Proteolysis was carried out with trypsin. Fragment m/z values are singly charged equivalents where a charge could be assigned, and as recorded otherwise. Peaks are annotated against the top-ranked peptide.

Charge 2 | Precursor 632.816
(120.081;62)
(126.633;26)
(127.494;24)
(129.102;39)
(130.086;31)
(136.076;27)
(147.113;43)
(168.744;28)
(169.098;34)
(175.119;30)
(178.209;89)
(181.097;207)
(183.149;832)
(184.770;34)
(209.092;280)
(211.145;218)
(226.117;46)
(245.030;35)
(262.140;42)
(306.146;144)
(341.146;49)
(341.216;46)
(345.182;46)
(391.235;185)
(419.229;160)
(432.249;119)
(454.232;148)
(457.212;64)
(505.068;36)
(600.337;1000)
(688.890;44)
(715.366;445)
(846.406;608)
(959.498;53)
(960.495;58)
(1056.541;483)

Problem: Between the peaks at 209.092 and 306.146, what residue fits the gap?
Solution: Peak-to-peak difference 97.054; matches proline (P), residue mass 97.053.

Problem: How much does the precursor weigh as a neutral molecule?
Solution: Applying (m/z − 1.00728) × 2 yields 1263.617 Da.

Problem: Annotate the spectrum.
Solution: 147.113 [y1], 262.140 [y2], 432.249 [y4], 600.337 [y6], 715.366 [y7], 846.406 [y8], 959.498 [y9], 1056.541 [y10], 209.092 [b2], 306.146 [b3], 419.229 [b4], 129.102 [y1-H2O], 130.086 [y1-NH3], 181.097 [a2], 391.235 [a4], 169.098 [int(PA)], 183.149 [int(PI-CO)], 211.145 [int(PI)], 341.146 [int(DPAG)], 454.232 [int(PAGLD)], 457.212 [int(PIMD)], 960.495 [y9 iso1]

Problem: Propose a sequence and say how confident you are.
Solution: [Gln->pyro-Glu]-QPPIMDPAGLDK (confidence 0.99)

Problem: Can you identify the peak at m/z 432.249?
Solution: Ion: y4. m/z: 432.249. Corresponds to the last 4 residues (GLDK), charge 1+.